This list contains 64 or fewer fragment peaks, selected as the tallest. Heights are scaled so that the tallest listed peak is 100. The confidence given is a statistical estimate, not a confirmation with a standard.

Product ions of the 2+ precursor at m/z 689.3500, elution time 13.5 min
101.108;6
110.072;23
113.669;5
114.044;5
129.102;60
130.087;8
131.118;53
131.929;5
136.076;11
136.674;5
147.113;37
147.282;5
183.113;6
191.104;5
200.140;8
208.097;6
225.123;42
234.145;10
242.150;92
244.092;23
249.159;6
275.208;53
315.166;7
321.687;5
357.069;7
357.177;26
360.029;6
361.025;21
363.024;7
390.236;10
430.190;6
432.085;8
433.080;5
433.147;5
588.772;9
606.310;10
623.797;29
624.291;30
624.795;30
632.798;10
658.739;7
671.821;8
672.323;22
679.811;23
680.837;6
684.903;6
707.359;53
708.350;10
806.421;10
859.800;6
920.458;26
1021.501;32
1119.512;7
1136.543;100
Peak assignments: immonium K at 101.108 | y1-18 at 129.102 | y1-17 at 130.087 | y1 at 147.113 | b2-17 at 225.123 | b2 at 242.150 | QD internal at 244.092 | y2 at 275.208 | TNV internal at 315.166 | b3 at 357.177 | y3 at 390.236 | DTNV internal at 430.190 | y5 at 606.310 | y11-18^2 at 623.797 | y11-17^2 at 624.291 | y11-17^2 13C at 624.795 | y11^2 at 632.798 | parent-17^2 at 680.837 | y6 at 707.359 | y7 at 806.421 | y8 at 920.458 | y10-17 at 1119.512 | y10 at 1136.543
Match: IQDTNVTSEDKK (firm, 99%)
Modified residues: none
Molecular formula: C56H96N16O24
Theoretical neutral mass: 1376.6783 Da
Precursor error: +5.2 ppm
Backbone bonds with an ion: 10 of 11
Observed mass: 1376.685 Da
Order not fixed by the main ion series: S8-E9

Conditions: organism=Homo sapiens. Sample details: material: erythroid cells differentiated from umbilical cord blood; fraction: SCX fraction 2; method: label-free, Q Exactive. Digested with trypsin. Peptides were fragmented with HCD.